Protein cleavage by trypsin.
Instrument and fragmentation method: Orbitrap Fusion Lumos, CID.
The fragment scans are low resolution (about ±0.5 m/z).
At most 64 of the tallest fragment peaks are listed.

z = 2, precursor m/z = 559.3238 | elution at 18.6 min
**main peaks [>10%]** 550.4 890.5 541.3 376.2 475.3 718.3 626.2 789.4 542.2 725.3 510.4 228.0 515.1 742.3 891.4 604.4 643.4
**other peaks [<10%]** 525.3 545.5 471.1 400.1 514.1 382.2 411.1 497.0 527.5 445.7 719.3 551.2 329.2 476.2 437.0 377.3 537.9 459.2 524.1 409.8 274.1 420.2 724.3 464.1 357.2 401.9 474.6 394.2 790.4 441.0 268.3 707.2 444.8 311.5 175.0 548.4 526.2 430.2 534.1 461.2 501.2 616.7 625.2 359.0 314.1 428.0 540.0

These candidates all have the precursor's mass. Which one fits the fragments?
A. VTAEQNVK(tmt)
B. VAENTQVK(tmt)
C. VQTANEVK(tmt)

Answer: C
For the b and y ions, the match counts are 6 for A, 7 for B and 13 for C.

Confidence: very high, 99%
Marked peaks: y1 376.2, y2 475.3, y3 604.4, y4 718.3, y5 789.4, y6 890.5, y6++ 445.7, b2 228.0, b3 329.2, b4 400.1, b5 514.1, b6 643.4, b7 742.3, b4-H2O 382.2, b6-H2O 625.2, b6-NH3 626.2, b7-H2O 724.3, b7-NH3 725.3, precursor-H2O++ 550.4, y1 isotope 377.3, y2 isotope 476.2, y4 isotope 719.3, y5 isotope 790.4, y6 isotope 891.4